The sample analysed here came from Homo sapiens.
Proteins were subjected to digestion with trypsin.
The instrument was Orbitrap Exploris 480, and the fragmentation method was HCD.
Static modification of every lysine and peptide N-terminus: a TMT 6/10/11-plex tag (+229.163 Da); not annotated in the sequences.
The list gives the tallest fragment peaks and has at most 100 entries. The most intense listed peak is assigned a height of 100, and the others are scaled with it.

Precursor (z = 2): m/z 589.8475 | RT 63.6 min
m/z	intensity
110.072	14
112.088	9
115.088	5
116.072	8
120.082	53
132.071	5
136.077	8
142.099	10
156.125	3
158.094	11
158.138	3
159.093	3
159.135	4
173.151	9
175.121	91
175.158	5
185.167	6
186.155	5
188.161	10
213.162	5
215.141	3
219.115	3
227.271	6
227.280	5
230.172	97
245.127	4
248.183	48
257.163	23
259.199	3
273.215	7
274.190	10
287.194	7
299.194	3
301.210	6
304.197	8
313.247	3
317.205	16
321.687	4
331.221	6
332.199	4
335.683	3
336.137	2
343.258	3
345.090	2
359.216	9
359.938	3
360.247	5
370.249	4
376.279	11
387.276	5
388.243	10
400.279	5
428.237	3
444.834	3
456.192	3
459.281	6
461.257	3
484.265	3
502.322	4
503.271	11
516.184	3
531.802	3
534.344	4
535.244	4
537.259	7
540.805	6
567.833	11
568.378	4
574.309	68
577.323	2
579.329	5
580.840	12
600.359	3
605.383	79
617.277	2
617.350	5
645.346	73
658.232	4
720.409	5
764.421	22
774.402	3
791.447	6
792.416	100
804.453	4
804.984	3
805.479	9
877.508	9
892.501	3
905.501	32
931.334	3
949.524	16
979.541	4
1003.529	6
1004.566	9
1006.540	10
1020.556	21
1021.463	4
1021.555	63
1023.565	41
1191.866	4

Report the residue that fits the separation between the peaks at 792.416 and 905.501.
The interval measures 113.085 and matches leucine or isoleucine (L/I), residue mass 113.084.

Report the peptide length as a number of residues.
9 residues.

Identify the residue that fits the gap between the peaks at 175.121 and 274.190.
They sit 99.069 apart, and that matches valine (V) (residue mass 99.068).

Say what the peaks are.
- 175.121: y1 +R
- 274.190: y2 +V
- 387.276: y3 +I
- 534.344: y4 +F
- 605.383: y5 +A
- 720.409: y6 +D
- 791.447: y7 +A
- 892.501: y8 +T
- 287.194: b1 +G
- 388.243: b2 +T
- 459.281: b3 +A
- 574.309: b4 +D
- 645.346: b5 +A
- 792.416: b6 +F
- 905.501: b7 +I
- 1004.566: b8 +V
- 158.094: y1-NH3
- 257.163: y2-NH3
- 370.249: y3-NH3
- 774.402: b6-H2O
- 259.199: a1
- 360.247: a2
- 617.350: a5
- 764.421: a6
- 877.508: a7
- 580.840: parent-H2O 2+
- 185.167: int(IV-CO)
- 213.162: int(IV)
- 219.115: int(AF)
- 332.199: int(AFI)
- 112.088: immonium R-NH3
- 120.082: immonium F
- 230.172: intact tag

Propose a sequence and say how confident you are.
GTADAFIVR
Certainty: 99%

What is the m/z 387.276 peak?
The annotation at m/z 387.276 is y3, which stands for the last 3 residues (IVR), charge 1+.

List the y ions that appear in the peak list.
y1, y2, y3, y4, y5, y6, y7 and y8.

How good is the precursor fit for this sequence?
The calculated value is m/z 589.8402, and the resulting error is +12.4 ppm.